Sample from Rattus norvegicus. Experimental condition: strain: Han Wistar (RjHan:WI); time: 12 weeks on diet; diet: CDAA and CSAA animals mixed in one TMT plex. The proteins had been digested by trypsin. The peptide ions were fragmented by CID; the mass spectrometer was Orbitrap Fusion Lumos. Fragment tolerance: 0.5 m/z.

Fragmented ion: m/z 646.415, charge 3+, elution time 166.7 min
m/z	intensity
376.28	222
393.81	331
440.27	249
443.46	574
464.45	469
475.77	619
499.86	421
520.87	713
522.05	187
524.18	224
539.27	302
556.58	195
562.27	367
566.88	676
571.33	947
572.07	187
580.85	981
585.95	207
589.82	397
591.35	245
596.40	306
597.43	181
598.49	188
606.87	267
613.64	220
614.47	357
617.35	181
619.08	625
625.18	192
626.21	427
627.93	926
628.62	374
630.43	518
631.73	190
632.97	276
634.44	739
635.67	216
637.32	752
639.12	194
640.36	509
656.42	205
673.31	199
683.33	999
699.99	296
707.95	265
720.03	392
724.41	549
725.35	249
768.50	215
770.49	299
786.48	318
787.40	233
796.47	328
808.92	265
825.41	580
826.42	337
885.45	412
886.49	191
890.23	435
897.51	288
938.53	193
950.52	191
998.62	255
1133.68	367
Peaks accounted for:
376.28  y1+
539.27  y2+
626.21  y3+
683.33  y4+
796.47  y5+
897.51  y6+
562.27  y8++
619.08  y9++
464.45  b4++
520.87  b5++
571.33  b6++
627.93  b7++
656.42  b8++
699.99  b9++
786.48  a3+
Top candidate: (tmt)-K(tmt)NILLTIGSYK(tmt) [99%]
Modified residues: a TMT 6/10/11-plex tag on the N-terminus, a TMT 6/10/11-plex tag on K1 and a TMT 6/10/11-plex tag on K11 | Molecular formula: C82[13C]12H160N17[15N]3O22 | Calculated monoisotopic mass: 1936.2330 Da | Bond coverage: 9 of 10 | Protein: Multifunctional protein CAD (Cad, A0A8I5ZMM2) | Taxon: Rattus norvegicus